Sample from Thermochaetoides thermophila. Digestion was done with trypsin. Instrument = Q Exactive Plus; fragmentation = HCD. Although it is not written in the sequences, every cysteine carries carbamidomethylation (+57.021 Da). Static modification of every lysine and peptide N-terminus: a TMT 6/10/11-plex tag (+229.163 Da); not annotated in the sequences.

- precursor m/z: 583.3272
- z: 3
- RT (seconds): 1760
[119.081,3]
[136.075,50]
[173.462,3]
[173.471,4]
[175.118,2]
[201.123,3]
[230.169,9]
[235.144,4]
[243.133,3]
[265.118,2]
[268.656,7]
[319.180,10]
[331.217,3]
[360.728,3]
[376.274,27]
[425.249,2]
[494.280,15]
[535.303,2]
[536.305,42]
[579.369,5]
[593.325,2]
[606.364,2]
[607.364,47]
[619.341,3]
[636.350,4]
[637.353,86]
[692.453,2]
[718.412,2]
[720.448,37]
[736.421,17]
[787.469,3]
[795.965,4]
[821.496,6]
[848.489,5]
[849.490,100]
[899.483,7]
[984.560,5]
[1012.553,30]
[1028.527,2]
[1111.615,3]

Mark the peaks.
136.075: imm Y | 201.123: internal-VT | 230.169: intact tag | 243.133: internal-IE | 268.656: y2^2 | 319.180: y3^2 | 331.217: b1 | 376.274: y1 | 494.280: b2 | 536.305: y2 | 579.369: a3 | 607.364: b3 | 619.341: y3-H2O | 637.353: y3 | 692.453: a4 | 718.412: y4-H2O | 720.448: b4 | 736.421: y4 | 821.496: a5 | 849.490: b5 | 899.483: y5 | 984.560: a6 | 1012.553: b6 | 1028.527: y6 | 1111.615: b7

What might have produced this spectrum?
TYIIEYVTCK
Confidence in the match: 99%
Close rivals: none found

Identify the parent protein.
Initiation factor 2 beta-like protein (CTHT_0051270, G0SDC3, Chaetomium thermophilum), residues 285 to 294.

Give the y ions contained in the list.
y1, y2, y3, y4, y5 and y6.